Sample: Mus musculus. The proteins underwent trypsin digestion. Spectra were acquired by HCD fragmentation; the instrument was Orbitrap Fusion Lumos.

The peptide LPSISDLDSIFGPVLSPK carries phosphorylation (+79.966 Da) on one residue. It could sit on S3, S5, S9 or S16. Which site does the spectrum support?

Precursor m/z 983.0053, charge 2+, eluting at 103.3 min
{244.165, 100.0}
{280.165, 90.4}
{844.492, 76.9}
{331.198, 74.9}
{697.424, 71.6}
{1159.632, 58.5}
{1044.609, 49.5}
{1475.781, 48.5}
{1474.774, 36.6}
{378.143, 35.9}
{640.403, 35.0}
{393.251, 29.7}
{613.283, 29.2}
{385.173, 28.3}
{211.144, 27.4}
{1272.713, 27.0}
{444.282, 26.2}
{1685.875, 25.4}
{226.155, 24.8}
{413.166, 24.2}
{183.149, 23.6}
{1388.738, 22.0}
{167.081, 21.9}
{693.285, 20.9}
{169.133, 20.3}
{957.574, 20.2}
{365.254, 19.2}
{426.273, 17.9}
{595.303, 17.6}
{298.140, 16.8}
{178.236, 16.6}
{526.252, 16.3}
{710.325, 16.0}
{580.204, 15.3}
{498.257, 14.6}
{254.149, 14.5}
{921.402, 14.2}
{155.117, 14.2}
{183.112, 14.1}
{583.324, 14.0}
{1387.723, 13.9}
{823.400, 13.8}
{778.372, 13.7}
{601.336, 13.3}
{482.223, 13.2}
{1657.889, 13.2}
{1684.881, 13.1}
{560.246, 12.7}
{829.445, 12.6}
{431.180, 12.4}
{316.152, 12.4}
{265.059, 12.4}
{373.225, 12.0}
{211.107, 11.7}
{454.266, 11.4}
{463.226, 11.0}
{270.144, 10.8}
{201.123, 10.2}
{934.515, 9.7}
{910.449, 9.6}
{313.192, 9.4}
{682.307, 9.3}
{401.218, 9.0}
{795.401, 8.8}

When tested against b3 at 378.143 and y14 at 1474.774, the placement at S3 holds and the placement at S5 does not. The evidence from y10 at 1044.609, y11 at 1159.632 and y14 at 1474.774 fits S3 and not S9. Ion evidence (y3 at 331.198, y7 at 697.424 and y8 at 844.492) fits S3, not S16. The site is S3: LPS[+79.9663]ISDLDSIFGPVLSPK.

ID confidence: 99%
Matched peaks: 244.165 is y2 | 331.198 is y3 | 444.282 is y4 | 640.403 is y6 | 697.424 is y7 | 844.492 is y8 | 957.574 is y9 | 1044.609 is y10 | 1159.632 is y11 | 1272.713 is y12 | 1474.774 is y14 | 211.144 is b2 | 378.143 is b3 | 693.285 is b6 | 921.402 is b8 | 226.155 is y2-H2O | 426.273 is y4-H2O | 280.165 is b3-H3PO4 | 393.251 is b4-H3PO4 | 560.246 is b5-H2O | 595.303 is b6-H3PO4 | 910.449 is b9-H3PO4 | 183.149 is a2 | 183.112 is internal IS-H2O | 201.123 is internal IS | 254.149 is internal GPV | 265.059 is internal PS[+79.9663] | 298.140 is internal ISD-H2O | 316.152 is internal ISD | 401.218 is internal FGPV | 431.180 is internal SDLD | 580.204 is internal PS[+79.9663]ISD | 1475.781 is y14 M+1